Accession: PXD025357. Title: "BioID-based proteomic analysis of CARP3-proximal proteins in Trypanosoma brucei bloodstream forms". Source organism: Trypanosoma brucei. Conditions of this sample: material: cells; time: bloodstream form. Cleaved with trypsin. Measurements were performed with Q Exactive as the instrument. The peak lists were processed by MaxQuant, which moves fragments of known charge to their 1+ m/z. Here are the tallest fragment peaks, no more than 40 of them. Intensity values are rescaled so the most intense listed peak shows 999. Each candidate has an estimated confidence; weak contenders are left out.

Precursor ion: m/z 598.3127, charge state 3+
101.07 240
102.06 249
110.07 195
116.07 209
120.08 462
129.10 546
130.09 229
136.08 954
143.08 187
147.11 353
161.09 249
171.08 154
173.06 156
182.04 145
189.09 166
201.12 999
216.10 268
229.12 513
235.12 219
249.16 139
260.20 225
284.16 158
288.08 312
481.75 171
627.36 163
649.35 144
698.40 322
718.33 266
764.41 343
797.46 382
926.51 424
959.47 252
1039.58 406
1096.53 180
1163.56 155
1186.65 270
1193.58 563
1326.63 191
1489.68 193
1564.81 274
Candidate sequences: {"VEYSQFLEVASQHKK": "very high"}
Calculated monoisotopic mass: 1791.9155 Da
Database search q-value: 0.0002
Protein: 73 kDa paraflagellar rod protein (PFRC, Q26789)
Position in protein: 359-373
Protein's organism: Trypanosoma brucei
Explained peaks: 101.07 [imm. Q]; 102.06 [imm. E]; 110.07 [imm. H]; 120.08 [imm. F]; 129.10 [y1-H2O]; 130.09 [y1-NH3]; 136.08 [imm. Y]; 147.11 [y1]; 201.12 [a2]; 216.10 [SQ internal]; 229.12 [b2]; 627.36 [y5]; 649.35 [y11-NH3^2]; 698.40 [y6]; 797.46 [y7]; 926.51 [y8]; 1039.58 [y9]; 1186.65 [y10]; 1564.81 [y13]